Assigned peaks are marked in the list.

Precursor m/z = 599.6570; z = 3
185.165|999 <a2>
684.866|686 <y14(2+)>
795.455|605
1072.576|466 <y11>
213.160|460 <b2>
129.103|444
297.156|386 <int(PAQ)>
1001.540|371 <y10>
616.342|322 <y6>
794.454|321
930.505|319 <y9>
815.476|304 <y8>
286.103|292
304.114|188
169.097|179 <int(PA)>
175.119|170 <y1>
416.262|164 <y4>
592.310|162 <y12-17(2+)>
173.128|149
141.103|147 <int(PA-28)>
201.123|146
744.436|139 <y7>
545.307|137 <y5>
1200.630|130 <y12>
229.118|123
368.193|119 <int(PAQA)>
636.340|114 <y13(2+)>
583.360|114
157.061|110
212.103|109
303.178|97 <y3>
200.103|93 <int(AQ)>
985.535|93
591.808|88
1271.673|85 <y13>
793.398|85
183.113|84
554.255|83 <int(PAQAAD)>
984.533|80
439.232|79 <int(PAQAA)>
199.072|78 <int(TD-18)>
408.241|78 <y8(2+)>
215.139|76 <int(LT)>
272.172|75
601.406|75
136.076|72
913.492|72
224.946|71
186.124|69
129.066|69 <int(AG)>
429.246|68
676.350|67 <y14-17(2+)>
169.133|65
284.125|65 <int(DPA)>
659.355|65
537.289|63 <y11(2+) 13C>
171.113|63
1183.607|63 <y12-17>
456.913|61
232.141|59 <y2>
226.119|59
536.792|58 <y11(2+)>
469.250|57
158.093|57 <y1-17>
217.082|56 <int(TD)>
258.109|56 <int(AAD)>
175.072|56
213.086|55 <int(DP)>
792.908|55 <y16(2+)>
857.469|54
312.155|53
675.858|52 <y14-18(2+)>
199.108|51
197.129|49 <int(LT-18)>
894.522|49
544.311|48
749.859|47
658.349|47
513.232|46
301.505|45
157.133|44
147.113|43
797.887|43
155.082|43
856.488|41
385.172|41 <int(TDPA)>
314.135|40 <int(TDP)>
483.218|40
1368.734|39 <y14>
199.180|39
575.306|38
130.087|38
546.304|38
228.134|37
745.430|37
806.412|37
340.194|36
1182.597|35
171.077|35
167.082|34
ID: VLTDPAQAADAKAELAGR
How sure: almost certain, 99%
Next best: none
PTMs: none
Elemental formula: C76H129N23O27
Theoretical neutral mass: 1795.9428 Da
Backbone bonds with an ion: 15 of 17
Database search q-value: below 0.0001
Measured neutral mass: 1795.949 Da

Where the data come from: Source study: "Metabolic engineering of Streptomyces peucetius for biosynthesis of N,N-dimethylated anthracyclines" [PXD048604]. Sample species: Streptomyces peucetius subsp. caesius. Peptides were produced with trypsin as the protease. The fragmentation method was HCD, and the measurements were made on Q Exactive HF.